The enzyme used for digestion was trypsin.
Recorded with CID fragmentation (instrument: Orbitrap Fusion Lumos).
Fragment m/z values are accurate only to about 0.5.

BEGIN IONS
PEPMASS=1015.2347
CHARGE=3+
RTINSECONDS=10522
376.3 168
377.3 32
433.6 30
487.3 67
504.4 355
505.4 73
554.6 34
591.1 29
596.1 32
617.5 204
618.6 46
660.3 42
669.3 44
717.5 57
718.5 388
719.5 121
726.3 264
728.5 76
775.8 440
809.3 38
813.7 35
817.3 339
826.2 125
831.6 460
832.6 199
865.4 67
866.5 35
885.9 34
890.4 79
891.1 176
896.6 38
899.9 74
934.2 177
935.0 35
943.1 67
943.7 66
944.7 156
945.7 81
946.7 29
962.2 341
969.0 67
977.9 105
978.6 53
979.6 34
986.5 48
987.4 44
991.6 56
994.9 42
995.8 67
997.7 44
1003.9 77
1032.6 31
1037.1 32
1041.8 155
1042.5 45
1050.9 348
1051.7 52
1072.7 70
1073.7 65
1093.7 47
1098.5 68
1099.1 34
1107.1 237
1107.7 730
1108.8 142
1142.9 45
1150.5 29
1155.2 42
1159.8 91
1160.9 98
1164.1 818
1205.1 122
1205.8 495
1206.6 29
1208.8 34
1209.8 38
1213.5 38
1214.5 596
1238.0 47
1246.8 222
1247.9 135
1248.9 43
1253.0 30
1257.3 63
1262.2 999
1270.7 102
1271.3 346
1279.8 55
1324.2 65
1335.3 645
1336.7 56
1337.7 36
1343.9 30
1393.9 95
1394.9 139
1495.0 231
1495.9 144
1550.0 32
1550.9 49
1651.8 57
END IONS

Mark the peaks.
y1 +K(tmt) (376.3) | y2 +Q (504.4) | y3 +L (617.5) | y4 +T (718.5) | y5 +L (831.6) | y6 +I (944.7) | y7 +Q (1072.7) | y8 +S (1159.8) | y9 +S (1246.8) | y10 +F (1393.9) | y11 +T (1495.0) | b4 (728.5) | b5 +H (865.4) | b6 +L (978.6) | b7 +E (1107.7) | b8 +T (1208.8) | b9 +Q (1336.7) | b10^2 +N (726.3) | b11 +V (1550.0) | b11^2 (775.8) | b12^2 +T (826.2) | b14^2 +FS (943.1) | b16^2 +SQ (1050.9) | b17^2 +I (1107.1) | b18^2 +L (1164.1) | b19^2 +T (1214.5) | b20^2 +L (1270.7) | y5-18 (813.7) | b14-18^2 (934.2) | b15-18^2 (977.9) | b16-18^2 (1041.8) | b19-18^2 (1205.1) | y1 13C (377.3) | y2 13C (505.4) | y3 13C (618.6) | y4 13C (719.5) | y5 13C (832.6) | b5 13C (866.5) | y6 13C (945.7) | b6 13C (979.6) | b7 13C (1108.8) | y9 13C (1247.9) | b9 13C (1337.7) | y11 13C (1495.9)

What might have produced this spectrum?
  (tmt)-EQLQHLETQNVTFSSQILTLQK(tmt) | 0.99

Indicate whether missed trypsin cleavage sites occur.
Zero missed sites.